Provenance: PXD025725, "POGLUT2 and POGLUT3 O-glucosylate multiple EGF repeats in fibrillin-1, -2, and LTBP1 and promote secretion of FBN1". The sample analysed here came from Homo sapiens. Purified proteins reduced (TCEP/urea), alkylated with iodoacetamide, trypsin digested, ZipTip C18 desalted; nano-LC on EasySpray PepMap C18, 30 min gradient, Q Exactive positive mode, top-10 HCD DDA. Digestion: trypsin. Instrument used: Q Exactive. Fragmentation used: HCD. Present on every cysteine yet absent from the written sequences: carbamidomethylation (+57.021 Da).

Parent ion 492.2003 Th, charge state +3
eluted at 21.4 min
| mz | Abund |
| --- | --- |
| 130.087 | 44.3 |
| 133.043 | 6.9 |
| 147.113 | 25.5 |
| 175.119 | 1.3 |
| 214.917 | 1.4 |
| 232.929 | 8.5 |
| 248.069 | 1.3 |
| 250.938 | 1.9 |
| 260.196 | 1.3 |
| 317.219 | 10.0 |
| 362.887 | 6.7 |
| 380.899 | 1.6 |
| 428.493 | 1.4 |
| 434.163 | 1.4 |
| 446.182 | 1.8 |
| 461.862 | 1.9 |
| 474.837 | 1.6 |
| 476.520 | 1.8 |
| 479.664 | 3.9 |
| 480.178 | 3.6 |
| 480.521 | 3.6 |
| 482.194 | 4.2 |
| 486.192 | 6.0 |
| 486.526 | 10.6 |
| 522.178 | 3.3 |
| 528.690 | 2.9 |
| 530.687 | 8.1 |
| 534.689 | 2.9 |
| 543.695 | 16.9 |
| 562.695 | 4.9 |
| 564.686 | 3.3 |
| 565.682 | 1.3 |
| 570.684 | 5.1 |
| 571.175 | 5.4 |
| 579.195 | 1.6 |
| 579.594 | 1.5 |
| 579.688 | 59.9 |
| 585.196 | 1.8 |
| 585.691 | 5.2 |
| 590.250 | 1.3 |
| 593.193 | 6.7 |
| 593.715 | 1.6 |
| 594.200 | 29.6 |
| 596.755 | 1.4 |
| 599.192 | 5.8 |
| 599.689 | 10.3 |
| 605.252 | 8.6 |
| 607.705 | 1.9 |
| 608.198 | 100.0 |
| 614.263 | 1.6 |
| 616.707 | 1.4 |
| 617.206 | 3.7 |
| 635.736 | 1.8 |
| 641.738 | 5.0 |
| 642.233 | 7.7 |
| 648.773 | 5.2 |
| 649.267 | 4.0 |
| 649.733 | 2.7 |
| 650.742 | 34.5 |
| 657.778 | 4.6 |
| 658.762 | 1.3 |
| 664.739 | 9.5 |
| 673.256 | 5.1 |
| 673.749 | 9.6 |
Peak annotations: none made
Sequence: unknown